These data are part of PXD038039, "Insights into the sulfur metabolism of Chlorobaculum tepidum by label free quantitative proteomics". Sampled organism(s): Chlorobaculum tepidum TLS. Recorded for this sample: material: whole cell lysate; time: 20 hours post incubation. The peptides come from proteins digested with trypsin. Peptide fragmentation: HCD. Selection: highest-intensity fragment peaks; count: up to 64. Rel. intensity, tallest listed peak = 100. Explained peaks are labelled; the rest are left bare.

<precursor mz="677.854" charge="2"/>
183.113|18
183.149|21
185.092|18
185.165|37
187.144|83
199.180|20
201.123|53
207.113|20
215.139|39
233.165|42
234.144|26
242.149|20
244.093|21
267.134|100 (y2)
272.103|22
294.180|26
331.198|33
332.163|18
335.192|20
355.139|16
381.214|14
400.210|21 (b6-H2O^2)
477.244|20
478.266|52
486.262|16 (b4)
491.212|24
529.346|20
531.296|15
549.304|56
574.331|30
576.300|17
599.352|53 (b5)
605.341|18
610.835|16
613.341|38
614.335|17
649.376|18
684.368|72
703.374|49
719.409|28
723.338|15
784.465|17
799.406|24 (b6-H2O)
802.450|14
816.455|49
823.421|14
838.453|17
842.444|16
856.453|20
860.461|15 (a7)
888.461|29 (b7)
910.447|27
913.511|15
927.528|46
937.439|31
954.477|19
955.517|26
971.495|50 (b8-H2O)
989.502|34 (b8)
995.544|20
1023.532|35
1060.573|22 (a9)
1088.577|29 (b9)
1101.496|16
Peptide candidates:
#1 LRSELW(diox)ATVTF (fairly high, 85%)
Modifications: dioxidation on W6
Elemental formula: C62H95N15O19
Monoisotopic mass: 1353.6929 Da
Intensity explained: 21%
Bonds covered: 5 of 10
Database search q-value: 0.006
Observed mass: 1353.693 Da
Order not shown by the fragments: L1-E4, W6-A7, T10-F11